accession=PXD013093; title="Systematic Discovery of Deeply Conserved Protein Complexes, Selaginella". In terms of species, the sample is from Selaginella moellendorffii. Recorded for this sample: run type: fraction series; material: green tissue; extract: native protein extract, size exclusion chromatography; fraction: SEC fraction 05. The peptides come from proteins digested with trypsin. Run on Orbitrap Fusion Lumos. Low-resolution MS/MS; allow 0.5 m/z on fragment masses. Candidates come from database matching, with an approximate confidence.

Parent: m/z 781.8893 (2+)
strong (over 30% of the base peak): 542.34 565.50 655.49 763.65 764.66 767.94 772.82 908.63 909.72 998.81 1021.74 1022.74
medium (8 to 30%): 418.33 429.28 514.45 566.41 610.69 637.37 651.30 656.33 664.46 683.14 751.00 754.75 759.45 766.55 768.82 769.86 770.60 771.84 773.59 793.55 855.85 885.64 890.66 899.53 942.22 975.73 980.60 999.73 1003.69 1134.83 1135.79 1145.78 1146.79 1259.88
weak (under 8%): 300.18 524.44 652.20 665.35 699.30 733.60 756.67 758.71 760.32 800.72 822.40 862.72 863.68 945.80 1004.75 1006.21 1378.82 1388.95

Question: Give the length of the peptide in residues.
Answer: It contains 13 residues.

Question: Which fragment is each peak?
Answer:
* 300.18 = b3
* 418.33 = y3
* 429.28 = b4
* 514.45 = a5
* 524.44 = b5-H2O
* 542.34 = b5
* 565.50 = y4
* 566.41 = y4 M+1
* 655.49 = b6
* 656.33 = b6 M+1
* 664.46 = y5
* 665.35 = y5 M+1
* 770.60 = b7
* 772.82 = precursor-H2O²⁺
* 793.55 = y6
* 890.66 = y7-H2O
* 899.53 = b8
* 908.63 = y7
* 909.72 = y7 M+1
* 980.60 = b9-H2O
* 998.81 = b9
* 999.73 = b9 M+1
* 1003.69 = y8-H2O
* 1021.74 = y8
* 1022.74 = y8 M+1
* 1134.83 = y9
* 1135.79 = y9 M+1
* 1145.78 = b10
* 1146.79 = b10 M+1
* 1259.88 = b11
* 1378.82 = y11
* 1388.95 = b12

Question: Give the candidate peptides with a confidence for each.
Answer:
- ALDEIIDEVFNER (prob. 0.99)

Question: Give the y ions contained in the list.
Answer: y3, y4, y5, y6, y7, y8, y9 and y11.

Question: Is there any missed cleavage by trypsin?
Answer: Missed sites: 0.

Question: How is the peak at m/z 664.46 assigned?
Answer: Ion: y5. m/z: 664.46. Corresponds to the last 5 residues (VFNER), charge 1+.

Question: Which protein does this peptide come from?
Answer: Proton pump-interactor 1 (SELMODRAFT_439912, D8R878), residues 307 to 319; the same sequence is also encoded elsewhere (other genes: 1).